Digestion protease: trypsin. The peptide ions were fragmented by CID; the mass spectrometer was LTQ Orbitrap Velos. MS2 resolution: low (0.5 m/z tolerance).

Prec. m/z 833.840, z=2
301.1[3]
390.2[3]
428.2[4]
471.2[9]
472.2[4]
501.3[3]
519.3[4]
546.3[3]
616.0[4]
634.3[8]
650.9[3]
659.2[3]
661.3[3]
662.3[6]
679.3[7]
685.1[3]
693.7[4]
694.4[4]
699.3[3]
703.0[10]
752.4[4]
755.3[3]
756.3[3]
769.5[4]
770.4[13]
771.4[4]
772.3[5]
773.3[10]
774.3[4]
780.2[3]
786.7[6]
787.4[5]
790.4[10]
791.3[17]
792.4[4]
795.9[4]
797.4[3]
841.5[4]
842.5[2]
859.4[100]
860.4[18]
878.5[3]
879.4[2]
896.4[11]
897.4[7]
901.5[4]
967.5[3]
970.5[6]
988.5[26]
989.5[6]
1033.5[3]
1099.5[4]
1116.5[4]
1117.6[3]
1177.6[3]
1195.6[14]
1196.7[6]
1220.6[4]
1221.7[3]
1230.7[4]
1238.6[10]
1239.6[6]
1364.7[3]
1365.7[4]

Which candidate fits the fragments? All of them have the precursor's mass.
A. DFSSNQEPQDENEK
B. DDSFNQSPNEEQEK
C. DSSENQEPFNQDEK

DFSSNQEPQDENEK, option A.

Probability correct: 90%
Marked peaks:
859.4,y7+
988.5,y8+
860.4,y7+ isotope
791.3,b7-NH3+
790.4,b7-H2O+
703.0,y12++
634.3,y5+
679.3,b6+
989.5,y8+ isotope
662.3,b6-NH3+
970.5,y8-H2O+
1116.5,y9+
792.4,b7-NH3+ isotope
519.3,y4+
841.5,y7-H2O+
1230.7,y10+
1099.5,y9-NH3+
1117.6,y9+ isotope
390.2,y3+
661.3,b6-H2O+
1033.5,b9+
501.3,y4-H2O+